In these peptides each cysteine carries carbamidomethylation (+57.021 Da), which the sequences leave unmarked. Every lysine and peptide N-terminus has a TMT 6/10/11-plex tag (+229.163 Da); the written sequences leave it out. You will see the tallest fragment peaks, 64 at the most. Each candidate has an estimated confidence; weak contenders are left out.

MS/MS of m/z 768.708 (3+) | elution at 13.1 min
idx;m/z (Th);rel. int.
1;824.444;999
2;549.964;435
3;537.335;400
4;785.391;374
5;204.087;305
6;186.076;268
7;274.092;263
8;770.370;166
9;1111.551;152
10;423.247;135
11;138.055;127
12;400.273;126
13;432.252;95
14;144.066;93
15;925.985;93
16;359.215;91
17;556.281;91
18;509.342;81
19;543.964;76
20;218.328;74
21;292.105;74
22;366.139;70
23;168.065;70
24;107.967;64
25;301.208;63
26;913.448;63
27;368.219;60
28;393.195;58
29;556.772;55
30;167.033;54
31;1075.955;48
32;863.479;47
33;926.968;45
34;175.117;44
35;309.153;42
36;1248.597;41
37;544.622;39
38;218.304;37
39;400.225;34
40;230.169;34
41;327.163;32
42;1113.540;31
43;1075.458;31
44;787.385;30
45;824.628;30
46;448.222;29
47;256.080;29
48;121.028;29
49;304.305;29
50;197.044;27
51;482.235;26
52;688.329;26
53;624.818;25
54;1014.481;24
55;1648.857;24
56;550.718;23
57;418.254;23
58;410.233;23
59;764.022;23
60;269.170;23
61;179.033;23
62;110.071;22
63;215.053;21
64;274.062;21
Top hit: AVHPTQPSSNPAGR, carrying O-linked sugar of composition HexNAc1Hex1NeuAc1 (+656.228 Da) at an undetermined site, probability 90%
Labelled peaks: {"H immonium": 110.071, "HexNAc fragment": 138.055, "HexNAc fragment": 144.066, "HexNAc-2H2O": 168.065, "y1": 175.117, "HexNAc-H2O": 186.076, "HexNAc": 204.087, "cleaved tag": 230.169, "b3^2": 269.170, "NeuAc-H2O": 274.092, "NeuAc": 292.105, "b1": 301.208, "PTQ-H2O internal": 309.153, "PTQ internal": 327.163, "b5-H2O^2": 359.215, "HexHexNAc": 366.139, "b5^2": 368.219, "y8^2": 393.195, "y4": 400.225, "b2": 400.273, "b6-H2O^2": 423.247, "b6^2": 432.252, "y9-H2O^2": 448.222, "a3": 509.342, "b3": 537.335, "Y0^3": 549.964, "y11^2": 556.281, "b10^2": 624.818, "y7": 688.329, "y8": 785.391, "Y0^2": 824.444, "b6": 863.479, "y9": 913.448, "Y1^2": 925.985, "y10": 1014.481, "y11": 1111.551, "y12": 1248.597}

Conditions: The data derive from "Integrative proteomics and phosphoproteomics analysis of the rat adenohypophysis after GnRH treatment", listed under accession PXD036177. The biological material was derived from Rattus norvegicus. Protein cleavage by trypsin. Which instrument and fragmentation? Q Exactive HF and HCD.